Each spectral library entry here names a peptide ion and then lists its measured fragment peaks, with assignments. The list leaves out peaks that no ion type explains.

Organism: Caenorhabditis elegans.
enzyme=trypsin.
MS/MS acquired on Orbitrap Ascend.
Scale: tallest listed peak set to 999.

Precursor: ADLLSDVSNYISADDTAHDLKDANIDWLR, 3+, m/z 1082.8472
(136.076 61) imm(Y)
(175.119 144) y1
(474.282 245) y3
(622.343 53) y10++
(748.387 72) y12++
(816.433 60) y6
(834.430 110) y14++
(887.474 227) y7
(891.942 99) y15++
(949.458 107) y16++
(983.136 86) y26+++
(984.974 137) y17++
(1002.499 128) y8
(1028.490 622) y18++
(1076.526 121) y19-NH3++
(1085.033 465) y19++
(1166.564 308) y20++
(1215.077 63) y21-NH3++
(1223.585 309) y21++
(1243.683 162) y10
(1258.595 191) y22-NH3++
(1267.103 999) y22++
(1308.123 68) y23-NH3++
(1316.638 228) y23++
(1358.709 108) y11
(1365.646 69) y24-NH3++
(1374.149 218) y24++
(1409.159 108) y25-NH3++
(1417.670 453) y25++
(1495.768 113) y12
Confidence in the match: 90%

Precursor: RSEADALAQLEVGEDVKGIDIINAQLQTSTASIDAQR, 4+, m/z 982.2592
(175.119 91) y1
(186.087 66) int. NA
(200.103 72) int. AQ
(242.150 80) int. QL
(303.177 61) y2
(314.146 96) int. NAQ
(374.214 186) y3
(407.706 61) b8++
(427.229 62) int. INAQ
(471.736 57) b9++
(489.241 379) y4
(528.278 103) b10++
(559.248 87) b5
(580.288 61) y11-H2O++
(592.799 144) b11++
(602.326 169) y5
(630.283 69) b6
(642.332 96) b12++
(689.357 572) y6
(743.369 214) b7
(760.394 413) y7
(775.076 66) b22+++
(814.404 197) b8
(836.769 240) b24+++
(861.442 411) y8
(917.153 162) b26+++
(942.463 269) b9
(948.475 570) y9
(977.752 72) parent-H2O++++
(978.006 222) parent-NH3++++
(978.258 278) parent-NH3++++ isotope
(991.513 241) b19++
(993.520 190) b28+++
(1049.028 329) b20++
(1049.523 999) y10
(1055.547 155) b10
(1105.568 341) b21++
(1159.567 117) y11-H2O
(1160.559 134) y11-NH3
(1162.111 304) b22++
(1177.580 548) y11
(1184.590 237) b11
(1219.133 170) b23++
(1254.655 184) b24++
(1283.661 226) b12
(1290.665 261) y12
(1318.681 228) b25++
(1375.232 176) b26++
(1418.723 65) y13
(1439.257 55) b27++
(1469.728 57) b14
(1584.752 85) b15
(1683.819 112) b16
Confidence in the match: 99%

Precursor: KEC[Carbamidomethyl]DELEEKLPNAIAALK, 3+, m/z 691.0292
(129.102 541) y1-H2O
(130.086 48) y1-NH3
(147.113 126) y1
(212.103 35) int. PN
(240.134 167) b2-H2O
(258.145 46) b2
(260.197 53) y2
(283.140 72) int. PNA
(331.234 42) y3
(396.224 37) int. LPNA
(399.247 142) y8++
(402.271 73) y4
(455.789 64) y9++
(533.202 47) b4
(538.299 65) int. PNAIAA
(584.358 47) y11++
(586.393 41) y6
(628.795 157) b10-H2O++
(637.800 353) b10++
(662.244 61) b5
(685.357 129) parent-NH3+++
(700.434 68) y7
(775.330 98) b6
(778.868 58) b13++
(797.488 999) y8
(835.407 34) b14++
(904.371 209) b7
(907.466 85) y16++
(910.573 173) y9
(962.989 42) b17++
(971.993 113) y17++
(1015.402 35) b8-H2O
(1033.414 266) b8
(1038.669 35) y10
(1161.510 143) b9
(1274.596 73) b10
Confidence in the match: 99%